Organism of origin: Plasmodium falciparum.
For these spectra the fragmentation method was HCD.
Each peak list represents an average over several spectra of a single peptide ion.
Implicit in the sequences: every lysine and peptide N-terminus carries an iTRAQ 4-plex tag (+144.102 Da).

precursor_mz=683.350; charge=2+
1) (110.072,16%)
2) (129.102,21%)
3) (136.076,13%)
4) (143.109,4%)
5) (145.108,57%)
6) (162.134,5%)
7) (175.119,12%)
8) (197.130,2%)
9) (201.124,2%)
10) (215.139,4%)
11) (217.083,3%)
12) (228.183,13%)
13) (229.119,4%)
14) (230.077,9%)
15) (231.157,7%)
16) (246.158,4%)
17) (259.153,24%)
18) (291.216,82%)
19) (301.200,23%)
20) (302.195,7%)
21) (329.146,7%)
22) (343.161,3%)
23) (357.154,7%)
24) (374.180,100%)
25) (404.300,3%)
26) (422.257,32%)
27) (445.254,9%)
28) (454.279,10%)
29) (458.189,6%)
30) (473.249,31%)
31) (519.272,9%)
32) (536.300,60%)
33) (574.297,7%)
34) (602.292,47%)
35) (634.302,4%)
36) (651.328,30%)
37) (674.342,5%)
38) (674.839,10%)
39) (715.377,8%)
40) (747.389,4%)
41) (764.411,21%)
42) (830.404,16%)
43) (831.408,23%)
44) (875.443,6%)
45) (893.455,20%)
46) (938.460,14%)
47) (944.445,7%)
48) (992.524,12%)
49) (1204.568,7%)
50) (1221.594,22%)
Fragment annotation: y1 +K = 291.22; y2 +M = 422.26; y3 +N = 536.30; y4 +D = 651.33; y5 +I = 764.41; y6 +E = 893.46; y7 +V = 992.52; b1 +N = 259.15; b2 +D = 374.18; b3 +V = 473.25; b4 +E = 602.29; b5 +I = 715.38; b6 +D = 830.40; b7 +N = 944.45; y3-NH3 = 519.27; y4-NH3 = 634.30; y5-NH3 = 747.39; y6-H2O = 875.44; b2-NH3 = 357.15; a1 = 231.16; a3 = 445.25; a4 = 574.30; prec-H2O++ = 674.34; prec-NH3++ = 674.84; internal VE-CO = 201.12; internal VE = 229.12; internal DN = 230.08; internal IDN = 343.16; cleaved tag = 145.11
Plausible peptides: {"NDVEIDNMK": "99%"}
Theoretical neutral mass: 1364.6850 Da | Bond coverage: 8 of 8 | Source protein: Aminopeptidase P (APP, A0A144A2H0) | Order not fixed by the main ion series: none